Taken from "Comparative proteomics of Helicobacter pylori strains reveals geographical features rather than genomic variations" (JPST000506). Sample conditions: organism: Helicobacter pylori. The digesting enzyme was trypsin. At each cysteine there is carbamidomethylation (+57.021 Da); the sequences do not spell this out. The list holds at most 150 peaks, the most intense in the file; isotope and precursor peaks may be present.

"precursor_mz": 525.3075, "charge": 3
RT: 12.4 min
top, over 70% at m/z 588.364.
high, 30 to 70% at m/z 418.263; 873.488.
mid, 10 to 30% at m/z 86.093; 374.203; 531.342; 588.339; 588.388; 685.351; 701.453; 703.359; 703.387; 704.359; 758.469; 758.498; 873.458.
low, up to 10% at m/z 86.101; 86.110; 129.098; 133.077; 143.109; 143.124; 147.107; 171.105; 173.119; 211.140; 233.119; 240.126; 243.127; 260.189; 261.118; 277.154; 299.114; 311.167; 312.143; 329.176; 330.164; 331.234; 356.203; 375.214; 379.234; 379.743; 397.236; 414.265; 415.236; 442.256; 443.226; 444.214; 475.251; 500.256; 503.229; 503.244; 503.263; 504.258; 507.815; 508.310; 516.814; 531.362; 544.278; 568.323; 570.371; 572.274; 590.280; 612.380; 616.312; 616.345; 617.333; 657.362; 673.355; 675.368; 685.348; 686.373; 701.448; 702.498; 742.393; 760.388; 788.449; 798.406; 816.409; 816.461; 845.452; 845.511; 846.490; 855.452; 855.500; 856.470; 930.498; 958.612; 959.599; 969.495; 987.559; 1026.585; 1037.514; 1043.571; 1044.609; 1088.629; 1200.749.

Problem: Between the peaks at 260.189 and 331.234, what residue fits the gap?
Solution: Here the gap is 71.045, a match for alanine (A) with its residue mass of 71.037.

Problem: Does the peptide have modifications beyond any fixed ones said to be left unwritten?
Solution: No.

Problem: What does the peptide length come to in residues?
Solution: Residue count: 15.

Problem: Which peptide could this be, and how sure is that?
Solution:
  LPYLESLGLGLSALK (99%)

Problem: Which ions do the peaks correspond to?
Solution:
147.107,y1
260.189,y2
331.234,y3
418.263,y4
531.342,y5
588.364,y6
701.453,y7
758.469,y8
379.743,y8++
958.612,y10
1200.749,y12
211.140,b2
374.203,b3
616.345,b5
703.359,b6
816.461,b7
873.458,b8
1043.571,b10
129.098,y1-H2O
570.371,y6-H2O
356.203,b3-H2O
685.351,b6-H2O
798.406,b7-H2O
855.452,b8-H2O
86.093,a1
588.339,a5
675.368,a6
788.449,a7
243.127,int(LE)
261.118,int(PY)
277.154,int(YL)
329.176,int(GLSA)
330.164,int(LES)
503.244,int(PYLE)
590.280,int(PYLES)
959.599,y10 isotope

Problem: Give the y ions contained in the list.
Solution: y1, y2, y3, y4, y5, y6, y7, y8, y10 and y12.

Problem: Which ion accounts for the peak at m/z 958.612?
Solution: m/z 958.612 is identified as y10, representing the last 10 residues (SLGLGLSALK), charge 1+.